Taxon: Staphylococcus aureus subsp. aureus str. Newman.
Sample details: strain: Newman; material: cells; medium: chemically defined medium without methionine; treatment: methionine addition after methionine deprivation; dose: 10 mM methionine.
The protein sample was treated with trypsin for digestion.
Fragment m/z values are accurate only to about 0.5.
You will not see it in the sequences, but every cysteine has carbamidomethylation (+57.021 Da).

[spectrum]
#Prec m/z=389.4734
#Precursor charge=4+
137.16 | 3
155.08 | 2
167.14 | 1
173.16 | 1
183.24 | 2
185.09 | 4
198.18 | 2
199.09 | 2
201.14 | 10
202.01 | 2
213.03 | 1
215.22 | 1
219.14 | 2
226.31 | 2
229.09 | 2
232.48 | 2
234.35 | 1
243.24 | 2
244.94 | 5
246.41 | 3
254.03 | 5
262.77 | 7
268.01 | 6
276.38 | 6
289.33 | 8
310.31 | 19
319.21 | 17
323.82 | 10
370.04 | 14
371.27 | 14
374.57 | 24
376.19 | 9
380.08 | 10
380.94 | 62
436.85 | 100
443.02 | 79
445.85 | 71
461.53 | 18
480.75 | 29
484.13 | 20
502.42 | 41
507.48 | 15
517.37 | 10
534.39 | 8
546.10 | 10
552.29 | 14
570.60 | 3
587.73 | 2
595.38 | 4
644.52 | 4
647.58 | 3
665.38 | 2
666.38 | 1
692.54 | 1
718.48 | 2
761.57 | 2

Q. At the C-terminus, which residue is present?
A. That is lysine (K).

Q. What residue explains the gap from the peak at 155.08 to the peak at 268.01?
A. gap=112.93; residue=leucine or isoleucine (L/I); residue mass=113.08

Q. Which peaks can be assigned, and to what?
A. 443.02 -> y11+++, 445.85 -> y7++, 380.94 -> y6++ or y3, 502.42 -> y8++, 480.75 -> y12+++, 552.29 -> b5, 323.82 -> y5++, 546.10 -> y9++, 268.01 -> y2, 644.52 -> b11++, 595.38 -> y10++, 229.09 -> b2, 665.38 -> b6, 587.73 -> b10++, 155.08 -> y1, 666.38 -> b6 13C

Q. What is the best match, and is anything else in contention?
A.
1. DLHVSIEDK[Label:13C(6)15N(2)]EILK[Label:13C(6)15N(2)] [very strong]

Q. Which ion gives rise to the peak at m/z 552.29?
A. At m/z 552.29 the ion is b5, which denotes the first 5 residues (DLHVS), charge 1+.

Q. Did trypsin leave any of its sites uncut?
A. Zero.

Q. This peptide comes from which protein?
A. FeS assembly ATPase SufC (sufC, A0A0H3K7Q2), residues 9 to 21.

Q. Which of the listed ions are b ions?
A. b2, b5, b6, b10 and b11.